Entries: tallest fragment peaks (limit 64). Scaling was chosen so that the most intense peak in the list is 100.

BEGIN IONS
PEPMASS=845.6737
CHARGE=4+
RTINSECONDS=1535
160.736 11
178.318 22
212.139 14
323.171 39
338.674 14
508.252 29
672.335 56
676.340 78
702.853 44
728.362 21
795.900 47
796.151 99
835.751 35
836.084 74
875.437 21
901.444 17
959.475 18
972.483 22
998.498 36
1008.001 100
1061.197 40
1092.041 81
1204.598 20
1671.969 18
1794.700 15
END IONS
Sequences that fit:
- AQPPQGQPAPPQPAPPAHHAPPTHASSQPAQQR: high
Elemental formula: C147H223N49O44
Monoisotopic mass: 3378.6719 Da
Intensity explained: 74%
Source protein: BY PROTMAP: gi|472588572|gb|EMS26044.1| paired amphipathic helix protein Sin3a [Rhodosporidium toruloides NP11] gi|647396361|emb|CDR38474.1| RHTO0S03e09912g1_1 [Rhodosporidium toruloides] (FGENESH: predicted gene_1.462, A0A0K3CBT2)
Residues: 2-34
Species: Rhodotorula toruloides
Observed mass: 3378.666 Da
Residues whose order the peaks leave open: A1-Q2, P3-A9, P11-Q12, P13-A14, P16-A20, P21-H24, S26-R33
Assignments: y8 901.444; y13++ 702.853; y18++ 959.475; y19++ 1008.001; y19+++ 672.335; y21++ 1092.041; y21+++ 728.362; y24+++ 835.751; y31++++ 795.900; b9 875.437; b10 972.483; b24++ 1204.598; internal-QPP 323.171; internal-PPQGQ 508.252; y31++++ M+1 796.151; y24+++ M+1 836.084

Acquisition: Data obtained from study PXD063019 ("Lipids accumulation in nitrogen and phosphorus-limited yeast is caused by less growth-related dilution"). Species in the dataset: Yarrowia lipolytica and Rhodotorula toruloides. The sample: strain: IFO0880; material: cells; method: label-free data-dependent acquisition, Orbitrap Fusion Lumos. Proteins were cut into peptides with trypsin. Acquired with HCD fragmentation.